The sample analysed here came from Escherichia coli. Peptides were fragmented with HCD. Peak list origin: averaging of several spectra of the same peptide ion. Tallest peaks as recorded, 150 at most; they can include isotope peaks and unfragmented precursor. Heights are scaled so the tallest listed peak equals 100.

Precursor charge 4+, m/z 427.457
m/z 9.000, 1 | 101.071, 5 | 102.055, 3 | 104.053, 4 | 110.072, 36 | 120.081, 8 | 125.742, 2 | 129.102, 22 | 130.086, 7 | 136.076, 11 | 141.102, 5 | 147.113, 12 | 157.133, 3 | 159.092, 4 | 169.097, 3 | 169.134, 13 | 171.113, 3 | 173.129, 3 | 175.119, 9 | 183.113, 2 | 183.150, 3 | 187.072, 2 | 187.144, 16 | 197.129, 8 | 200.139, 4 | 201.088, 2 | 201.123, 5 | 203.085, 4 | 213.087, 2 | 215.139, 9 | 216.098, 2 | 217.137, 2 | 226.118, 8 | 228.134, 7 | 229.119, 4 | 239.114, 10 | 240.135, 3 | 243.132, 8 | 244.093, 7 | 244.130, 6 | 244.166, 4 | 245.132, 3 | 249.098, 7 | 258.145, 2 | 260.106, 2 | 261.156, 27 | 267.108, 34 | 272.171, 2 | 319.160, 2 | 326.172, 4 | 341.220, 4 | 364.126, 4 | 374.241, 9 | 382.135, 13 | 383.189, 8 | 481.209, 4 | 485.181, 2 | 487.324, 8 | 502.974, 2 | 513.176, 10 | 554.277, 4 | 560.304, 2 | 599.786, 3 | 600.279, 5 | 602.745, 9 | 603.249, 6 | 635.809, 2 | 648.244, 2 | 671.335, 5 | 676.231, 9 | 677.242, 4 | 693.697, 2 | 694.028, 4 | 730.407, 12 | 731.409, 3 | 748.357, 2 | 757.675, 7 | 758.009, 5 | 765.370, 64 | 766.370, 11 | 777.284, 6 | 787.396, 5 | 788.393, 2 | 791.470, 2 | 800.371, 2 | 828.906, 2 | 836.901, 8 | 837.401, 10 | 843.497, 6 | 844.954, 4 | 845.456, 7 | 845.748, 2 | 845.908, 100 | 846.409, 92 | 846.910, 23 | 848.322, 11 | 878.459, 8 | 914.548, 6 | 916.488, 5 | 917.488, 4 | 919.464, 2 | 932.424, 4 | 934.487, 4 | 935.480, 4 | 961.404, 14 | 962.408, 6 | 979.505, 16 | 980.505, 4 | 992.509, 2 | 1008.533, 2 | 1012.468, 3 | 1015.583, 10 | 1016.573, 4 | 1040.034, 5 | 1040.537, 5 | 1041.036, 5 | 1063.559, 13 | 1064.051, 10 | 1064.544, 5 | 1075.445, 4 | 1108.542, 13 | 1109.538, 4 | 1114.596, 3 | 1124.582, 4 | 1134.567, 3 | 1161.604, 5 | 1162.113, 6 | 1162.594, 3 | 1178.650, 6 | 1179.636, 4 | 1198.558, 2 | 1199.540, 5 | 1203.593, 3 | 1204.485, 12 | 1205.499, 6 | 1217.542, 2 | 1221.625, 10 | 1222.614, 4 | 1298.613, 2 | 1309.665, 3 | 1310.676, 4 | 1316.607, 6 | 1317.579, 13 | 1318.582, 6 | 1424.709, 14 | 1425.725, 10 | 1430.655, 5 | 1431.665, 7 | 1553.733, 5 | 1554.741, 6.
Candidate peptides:
1. HEDM[Oxidation]YTAINELINK, 99%
Matched intensity: 24%; Bonds covered: 11 of 13; Organism: Escherichia coli
Ions assigned: 110.072 [H immonium]; 267.108 [b2]; 261.156 [y2]; 129.102 [y1-H2O]; 382.135 [b3]; 147.113 [y1]; 730.407 [y6]; 136.076 [Y immonium]; 239.114 [a2]; 1015.583 [y9]; 374.241 [y3]; 487.324 [y4]; 130.086 [y1-NH3]; 249.098 [b2-H2O]; 1178.650 [y10]; 843.497 [y7]; 244.130 [y2-NH3]; 914.548 [y8]; 1161.604 [y10-NH3]; 244.166 [y4^2]; 104.053 [M immonium]; 1179.636 [y10 13C]; 1016.573 [y9 13C]; 364.126 [b3-H2O]; 341.220 [int(LIN)]; 731.409 [y6 13C]; 102.055 [E immonium]; 1162.594 [y10-NH3 13C]